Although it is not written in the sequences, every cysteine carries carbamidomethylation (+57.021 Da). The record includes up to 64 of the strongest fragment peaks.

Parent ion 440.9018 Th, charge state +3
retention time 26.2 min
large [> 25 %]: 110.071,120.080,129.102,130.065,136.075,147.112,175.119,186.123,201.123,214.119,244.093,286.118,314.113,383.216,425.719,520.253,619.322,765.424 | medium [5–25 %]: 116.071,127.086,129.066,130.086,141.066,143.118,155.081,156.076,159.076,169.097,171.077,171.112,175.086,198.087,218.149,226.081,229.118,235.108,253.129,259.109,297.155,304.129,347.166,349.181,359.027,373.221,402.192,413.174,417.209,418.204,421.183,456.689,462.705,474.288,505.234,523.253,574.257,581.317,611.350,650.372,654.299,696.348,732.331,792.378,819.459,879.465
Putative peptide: VENVNPGHEVVK (prob. 0.99)
Modified residues: none
Calculated monoisotopic mass: 1319.6834 Da
Precursor error: +0.2 ppm
Matched intensity: 32%
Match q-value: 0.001
From protein: Probable sucrose-phosphatase 2 (SPP2, Q9SJ66)
Precursor neutral mass: 1319.684 Da
Order not shown by the fragments: V1-E2, N3-V4, P6-G7, E9-V11
Ion assignments: y1 +K = 147.112, y4 +EVV = 474.288, y5 +H = 611.350, y7 +PG = 765.424, y7(2+) = 383.216, y8 +N = 879.465, b2 +VE = 229.118, y1-H2O = 129.102, y1-NH3 = 130.086, a2 = 201.123, internal-PGHE = 421.183, internal-PGHEV = 520.253, internal-PGHEVV = 619.322, immonium H = 110.071

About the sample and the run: Sample source (organism): Arabidopsis thaliana. The sample: genotype: PRR9:PRR9-GFP transgenic; material: seedlings; treatment: blue light 40 µmol m-2 s-1; time: 5 h blue light from ZT0 (ZT5); medium: MS medium with 3% sucrose; extract: GFP-Trap immunoprecipitation of PRR9-GFP, on-bead trypsin digest. Proteins were digested with trypsin. Acquisition details: instrument Orbitrap Fusion Lumos, fragmentation HCD.